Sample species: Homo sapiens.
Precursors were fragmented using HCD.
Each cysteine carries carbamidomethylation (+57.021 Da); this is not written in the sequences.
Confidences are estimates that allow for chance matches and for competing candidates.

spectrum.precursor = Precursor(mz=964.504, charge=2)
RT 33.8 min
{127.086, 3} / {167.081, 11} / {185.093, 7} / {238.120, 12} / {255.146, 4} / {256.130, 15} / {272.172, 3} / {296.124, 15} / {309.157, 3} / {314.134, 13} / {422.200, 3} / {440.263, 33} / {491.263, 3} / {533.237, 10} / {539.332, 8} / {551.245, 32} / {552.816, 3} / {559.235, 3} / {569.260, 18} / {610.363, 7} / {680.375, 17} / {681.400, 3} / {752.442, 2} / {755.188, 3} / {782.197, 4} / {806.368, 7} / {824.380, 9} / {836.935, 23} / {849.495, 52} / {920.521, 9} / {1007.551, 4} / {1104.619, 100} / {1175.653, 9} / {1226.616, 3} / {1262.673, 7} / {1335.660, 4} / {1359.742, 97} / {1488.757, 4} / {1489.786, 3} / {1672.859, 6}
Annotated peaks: 272.17 -> y2 | 440.26 -> y4 | 539.33 -> y5 | 610.36 -> y6 | 681.40 -> y7 | 752.44 -> y8 | 849.50 -> y9 | 920.52 -> y10 | 1104.62 -> y12 | 552.82 -> y12^2 | 1175.65 -> y13 | 1262.67 -> y14 | 1359.74 -> y15 | 680.38 -> y15^2 | 1672.86 -> y18 | 836.94 -> y18^2 | 256.13 -> b3 | 569.26 -> b6 | 824.38 -> b9 | 255.15 -> y2-17 | 238.12 -> b3-18 | 422.20 -> b5-18 | 551.25 -> b6-18 | 806.37 -> b9-18 | 127.09 -> a2 | 167.08 -> internal-PS-18 | 185.09 -> internal-PS | 296.12 -> internal-PSE-18 | 314.13 -> internal-PSE
ID: GPTPSEPSAPSAPAAAVPAPR
Reliability: 90%
Modified residues: none
Formula: C84H134N24O28
Calculated mass: 1926.9799 Da
Matched intensity: 93%
Protein: Heparan sulfate glucosamine 3-O-sulfotransferase 2 (HS3ST2, Q9Y278)
Position in protein: 77-97
Precursor neutral mass: 1926.993 Da
Order not fixed by the main ion series: G1-T3, P4-E6, P10-S11, P18-A19, P20-R21